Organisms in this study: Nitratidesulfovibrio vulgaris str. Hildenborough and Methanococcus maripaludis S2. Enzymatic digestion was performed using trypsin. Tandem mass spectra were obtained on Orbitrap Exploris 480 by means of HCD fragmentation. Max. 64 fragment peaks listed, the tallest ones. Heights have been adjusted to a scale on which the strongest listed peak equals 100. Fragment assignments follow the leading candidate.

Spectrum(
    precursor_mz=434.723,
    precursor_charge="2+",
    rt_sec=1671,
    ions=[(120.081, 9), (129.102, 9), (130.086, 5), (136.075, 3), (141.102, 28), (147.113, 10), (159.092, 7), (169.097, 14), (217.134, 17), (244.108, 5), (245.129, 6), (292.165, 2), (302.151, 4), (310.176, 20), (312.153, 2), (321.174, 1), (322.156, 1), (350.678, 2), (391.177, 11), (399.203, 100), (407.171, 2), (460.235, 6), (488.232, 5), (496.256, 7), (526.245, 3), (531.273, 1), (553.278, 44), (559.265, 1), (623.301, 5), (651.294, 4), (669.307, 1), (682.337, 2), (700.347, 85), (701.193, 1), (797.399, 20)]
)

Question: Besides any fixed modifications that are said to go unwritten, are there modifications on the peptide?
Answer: No reportable modification.

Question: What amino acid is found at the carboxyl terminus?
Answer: Lysine, K.

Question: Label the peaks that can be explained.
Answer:
mz,ion
147.113,y(1)
310.176,y(2)
496.256,y(3)
553.278,y(4)
700.347,y(5)
350.678,y(5)^2+
797.399,y(6)
399.203,y(6)^2+
169.097,b(2)
559.265,b(5)
129.102,y(1)-H2O
130.086,y(1)-NH3
292.165,y(2)-H2O
141.102,a(2)
531.273,a(5)
217.134,int PF-CO
244.108,int GW
245.129,int PF
302.151,int PFG
391.177,int FGW
407.171,int GWY
488.232,int PFGW
651.294,int PFGWY
120.081,Imm-F
136.075,Imm-Y
159.092,Imm-W

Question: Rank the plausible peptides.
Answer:
* APFGWYK (very high)

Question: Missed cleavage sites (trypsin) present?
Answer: Count: 0.

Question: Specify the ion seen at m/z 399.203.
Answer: The ion at m/z 399.203 is y(6)^2+, corresponding to the last 6 residues (PFGWYK), charge 2+.